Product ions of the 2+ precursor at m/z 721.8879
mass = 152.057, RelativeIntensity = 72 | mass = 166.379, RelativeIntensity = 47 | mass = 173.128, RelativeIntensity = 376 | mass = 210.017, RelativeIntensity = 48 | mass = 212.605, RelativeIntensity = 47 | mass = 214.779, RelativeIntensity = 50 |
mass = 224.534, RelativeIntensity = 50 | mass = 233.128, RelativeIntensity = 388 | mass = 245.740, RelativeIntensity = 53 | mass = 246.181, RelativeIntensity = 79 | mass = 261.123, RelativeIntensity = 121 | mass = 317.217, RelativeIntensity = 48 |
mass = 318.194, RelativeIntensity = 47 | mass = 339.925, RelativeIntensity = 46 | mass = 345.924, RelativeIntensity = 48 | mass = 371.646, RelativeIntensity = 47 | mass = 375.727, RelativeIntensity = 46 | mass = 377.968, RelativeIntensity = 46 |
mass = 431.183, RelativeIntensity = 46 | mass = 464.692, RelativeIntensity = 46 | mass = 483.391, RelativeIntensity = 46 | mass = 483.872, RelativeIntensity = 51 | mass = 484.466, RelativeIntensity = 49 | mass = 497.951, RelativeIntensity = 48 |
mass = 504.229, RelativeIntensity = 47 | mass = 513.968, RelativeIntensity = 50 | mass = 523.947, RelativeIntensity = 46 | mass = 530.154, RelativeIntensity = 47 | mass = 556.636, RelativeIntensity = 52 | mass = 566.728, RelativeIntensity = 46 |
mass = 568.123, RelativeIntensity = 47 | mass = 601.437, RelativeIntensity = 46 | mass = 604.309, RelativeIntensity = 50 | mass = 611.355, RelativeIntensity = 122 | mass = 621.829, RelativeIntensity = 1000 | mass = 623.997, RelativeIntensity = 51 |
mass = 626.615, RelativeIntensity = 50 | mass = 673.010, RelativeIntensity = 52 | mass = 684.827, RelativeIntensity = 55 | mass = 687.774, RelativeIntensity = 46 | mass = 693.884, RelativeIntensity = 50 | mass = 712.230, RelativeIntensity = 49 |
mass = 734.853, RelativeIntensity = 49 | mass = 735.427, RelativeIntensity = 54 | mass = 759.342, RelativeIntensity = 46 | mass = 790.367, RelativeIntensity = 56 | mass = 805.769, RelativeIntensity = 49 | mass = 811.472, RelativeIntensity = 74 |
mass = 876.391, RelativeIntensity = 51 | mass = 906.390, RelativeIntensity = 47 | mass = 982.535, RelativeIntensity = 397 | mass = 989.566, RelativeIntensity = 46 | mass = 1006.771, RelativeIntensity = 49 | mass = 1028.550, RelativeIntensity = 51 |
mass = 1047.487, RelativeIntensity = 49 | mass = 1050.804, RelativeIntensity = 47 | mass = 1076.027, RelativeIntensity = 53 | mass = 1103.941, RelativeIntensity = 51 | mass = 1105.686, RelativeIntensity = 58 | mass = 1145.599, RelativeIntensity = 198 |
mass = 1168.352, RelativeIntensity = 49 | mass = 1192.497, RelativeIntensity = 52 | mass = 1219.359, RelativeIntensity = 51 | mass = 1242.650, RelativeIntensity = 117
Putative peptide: SLPYGNSIFFAVK, probability 99%
Error: +0.5 ppm
Explained intensity: 53%
Precursor neutral mass: 1441.761 Da
Residues the ladder does not order: S1-L2, G5-N6, S7-I8, V12-K13
Labelled peaks:
mass = 152.057, RelativeIntensity = 72, ann = unassigned | mass = 166.379, RelativeIntensity = 47, ann = unassigned | mass = 173.128, RelativeIntensity = 376, ann = a(2) | mass = 210.017, RelativeIntensity = 48, ann = unassigned | mass = 212.605, RelativeIntensity = 47, ann = unassigned | mass = 214.779, RelativeIntensity = 50, ann = unassigned |
mass = 224.534, RelativeIntensity = 50, ann = unassigned | mass = 233.128, RelativeIntensity = 388, ann = int PY-CO | mass = 245.740, RelativeIntensity = 53, ann = unassigned | mass = 246.181, RelativeIntensity = 79, ann = y(2) | mass = 261.123, RelativeIntensity = 121, ann = int PY | mass = 317.217, RelativeIntensity = 48, ann = y(3) |
mass = 318.194, RelativeIntensity = 47, ann = unassigned | mass = 339.925, RelativeIntensity = 46, ann = unassigned | mass = 345.924, RelativeIntensity = 48, ann = unassigned | mass = 371.646, RelativeIntensity = 47, ann = unassigned | mass = 375.727, RelativeIntensity = 46, ann = unassigned | mass = 377.968, RelativeIntensity = 46, ann = unassigned |
mass = 431.183, RelativeIntensity = 46, ann = unassigned | mass = 464.692, RelativeIntensity = 46, ann = unassigned | mass = 483.391, RelativeIntensity = 46, ann = unassigned | mass = 483.872, RelativeIntensity = 51, ann = unassigned | mass = 484.466, RelativeIntensity = 49, ann = unassigned | mass = 497.951, RelativeIntensity = 48, ann = unassigned |
mass = 504.229, RelativeIntensity = 47, ann = unassigned | mass = 513.968, RelativeIntensity = 50, ann = unassigned | mass = 523.947, RelativeIntensity = 46, ann = unassigned | mass = 530.154, RelativeIntensity = 47, ann = unassigned | mass = 556.636, RelativeIntensity = 52, ann = unassigned | mass = 566.728, RelativeIntensity = 46, ann = unassigned |
mass = 568.123, RelativeIntensity = 47, ann = unassigned | mass = 601.437, RelativeIntensity = 46, ann = unassigned | mass = 604.309, RelativeIntensity = 50, ann = unassigned | mass = 611.355, RelativeIntensity = 122, ann = y(5) | mass = 621.829, RelativeIntensity = 1000, ann = y(11)++ | mass = 623.997, RelativeIntensity = 51, ann = unassigned |
mass = 626.615, RelativeIntensity = 50, ann = unassigned | mass = 673.010, RelativeIntensity = 52, ann = unassigned | mass = 684.827, RelativeIntensity = 55, ann = unassigned | mass = 687.774, RelativeIntensity = 46, ann = unassigned | mass = 693.884, RelativeIntensity = 50, ann = unassigned | mass = 712.230, RelativeIntensity = 49, ann = unassigned |
mass = 734.853, RelativeIntensity = 49, ann = unassigned | mass = 735.427, RelativeIntensity = 54, ann = unassigned | mass = 759.342, RelativeIntensity = 46, ann = unassigned | mass = 790.367, RelativeIntensity = 56, ann = unassigned | mass = 805.769, RelativeIntensity = 49, ann = unassigned | mass = 811.472, RelativeIntensity = 74, ann = y(7) |
mass = 876.391, RelativeIntensity = 51, ann = unassigned | mass = 906.390, RelativeIntensity = 47, ann = unassigned | mass = 982.535, RelativeIntensity = 397, ann = y(9) | mass = 989.566, RelativeIntensity = 46, ann = unassigned | mass = 1006.771, RelativeIntensity = 49, ann = unassigned | mass = 1028.550, RelativeIntensity = 51, ann = unassigned |
mass = 1047.487, RelativeIntensity = 49, ann = unassigned | mass = 1050.804, RelativeIntensity = 47, ann = unassigned | mass = 1076.027, RelativeIntensity = 53, ann = unassigned | mass = 1103.941, RelativeIntensity = 51, ann = unassigned | mass = 1105.686, RelativeIntensity = 58, ann = unassigned | mass = 1145.599, RelativeIntensity = 198, ann = y(10) |
mass = 1168.352, RelativeIntensity = 49, ann = unassigned | mass = 1192.497, RelativeIntensity = 52, ann = unassigned | mass = 1219.359, RelativeIntensity = 51, ann = unassigned | mass = 1242.650, RelativeIntensity = 117, ann = y(11)

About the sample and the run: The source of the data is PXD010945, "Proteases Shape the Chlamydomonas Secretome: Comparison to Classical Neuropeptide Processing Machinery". Species: Chlamydomonas reinhardtii. The digesting enzyme was trypsin. These spectra were measured on Orbitrap Fusion.